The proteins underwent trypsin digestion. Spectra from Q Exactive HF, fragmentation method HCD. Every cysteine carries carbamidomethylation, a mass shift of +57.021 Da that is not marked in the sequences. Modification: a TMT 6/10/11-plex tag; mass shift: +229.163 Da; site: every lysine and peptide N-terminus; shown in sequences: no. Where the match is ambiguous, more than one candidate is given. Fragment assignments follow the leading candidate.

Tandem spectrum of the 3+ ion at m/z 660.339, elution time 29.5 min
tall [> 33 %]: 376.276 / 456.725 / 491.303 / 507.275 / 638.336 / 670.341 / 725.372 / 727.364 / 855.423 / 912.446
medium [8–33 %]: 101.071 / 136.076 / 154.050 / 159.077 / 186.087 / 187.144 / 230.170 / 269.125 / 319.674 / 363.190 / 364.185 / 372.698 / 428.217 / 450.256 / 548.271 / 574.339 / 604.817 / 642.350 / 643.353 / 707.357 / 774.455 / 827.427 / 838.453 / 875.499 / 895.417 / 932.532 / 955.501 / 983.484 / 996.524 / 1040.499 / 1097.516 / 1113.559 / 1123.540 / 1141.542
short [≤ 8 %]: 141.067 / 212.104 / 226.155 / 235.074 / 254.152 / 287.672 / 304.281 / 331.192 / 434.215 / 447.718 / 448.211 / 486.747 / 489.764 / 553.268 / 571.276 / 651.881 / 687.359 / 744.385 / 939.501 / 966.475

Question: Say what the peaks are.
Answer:
y1 +K 376.276
y2 +D 491.303
y3 +M(+15.99) 638.336
y3 2+ 319.674
y4 +S 725.372
y4 2+ 363.190
y5 +L 838.453
y6 +T 939.501
y7 +G 996.524
b2 +GY 450.256
b3 +G 507.275
b4 +Y 670.341
b5 +G 727.364
b6 +Q 855.423
b7 +G 912.446
b8 +A 983.484
b9 +G 1040.499
b10 +T 1141.542
y3-CH4SO 574.339
y3-CH4SO 2+ 287.672
y4-H2O 707.357
y4-CH4SO 2+ 331.192
y5-CH4SO 774.455
y6-CH4SO 875.499
y7-CH4SO 932.532
y7-H2O 2+ 489.764
b7-NH3 895.417
b10-H2O 1123.540
a4 642.350
a6 827.427
a10 1113.559
internal GT-H2O 141.067
internal GT 159.077
internal GQ 186.087
internal SM(+15.99) 235.074
Q immonium 101.071
Y immonium 136.076
whole tag 230.170

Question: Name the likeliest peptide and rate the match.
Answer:
1) GYGYGQGAGTLSM(+15.99)DK - 0.99

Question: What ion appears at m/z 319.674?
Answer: The ion observed at m/z 319.674 is y3 2+. It represents the last 3 residues (MDK), charge 2+.

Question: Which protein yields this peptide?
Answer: Cysteine and glycine-rich protein 1 (Csrp1, P47875), residues 70 to 84.

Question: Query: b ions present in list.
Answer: b2, b3, b4, b5, b6, b7, b8, b9 and b10.